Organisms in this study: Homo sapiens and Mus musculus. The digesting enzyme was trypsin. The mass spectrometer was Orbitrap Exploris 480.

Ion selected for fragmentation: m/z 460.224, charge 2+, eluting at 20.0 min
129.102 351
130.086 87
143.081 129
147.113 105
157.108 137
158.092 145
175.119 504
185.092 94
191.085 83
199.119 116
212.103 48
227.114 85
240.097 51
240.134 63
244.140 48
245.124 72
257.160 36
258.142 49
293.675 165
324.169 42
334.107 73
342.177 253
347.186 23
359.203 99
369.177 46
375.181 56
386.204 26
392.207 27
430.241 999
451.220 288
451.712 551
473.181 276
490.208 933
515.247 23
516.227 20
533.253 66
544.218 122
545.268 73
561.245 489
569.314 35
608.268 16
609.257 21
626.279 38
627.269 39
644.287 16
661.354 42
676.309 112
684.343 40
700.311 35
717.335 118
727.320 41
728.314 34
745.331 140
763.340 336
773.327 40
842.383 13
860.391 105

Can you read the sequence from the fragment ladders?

A precursor at m/z 460.224 with charge 2+ means a neutral mass of 918.433 Da.

y-ion ladder, read starting at the C-terminus, from H2O plus a proton (19.018):
y1 175.119: +156.101 = R
y3 359.203: +184.084 = perhaps P + S (order unknown)
y4 430.241: +71.038 = A
y5 545.268: +115.027 = D
y6 676.309: +131.041 = M
y7 763.340: +87.031 = S
Last y ion to MH+: 156.10 = R

b-ion series, N-terminus onward, starting at 1.007 (a proton):
b2 244.140: +243.133 = perhaps D + K, or R + S (order unknown)
b3 375.181: +131.041 = M
b4 490.208: +115.027 = D
b5 561.245: +71.037 = A
b7 745.331: +184.086 = perhaps P + S (order unknown)
From the last b ion to the whole peptide (MH+, less water): 156.10 = R

From these steps alone: RSMDA[gap 184.086]R.

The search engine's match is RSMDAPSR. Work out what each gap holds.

PS weighs 184.085, for the gap of 184.086.
Whole peptide: calculated 918.434 Da, measured 918.433.

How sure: 0.99
Peak assignments: y1 (175.119) | y3 (359.203) | y4 (430.241) | y5 (545.268) | y6 (676.309) | y7 (763.340) | b2 (244.140) | b3 (375.181) | b4 (490.208) | b5 (561.245) | b7 (745.331) | y1-18 (157.108) | y1-17 (158.092) | y2-17 (245.124) | y3-17 (342.177) | b2-17 (227.114) | b4-17 (473.181) | b5-17 (544.218) | b7-18 (727.320) | a3 (347.186) | a5 (533.253) | a7 (717.335) | prec-18(2+) (451.220) | prec-17(2+) (451.712) | internal PS (185.092) | internal SMD (334.107)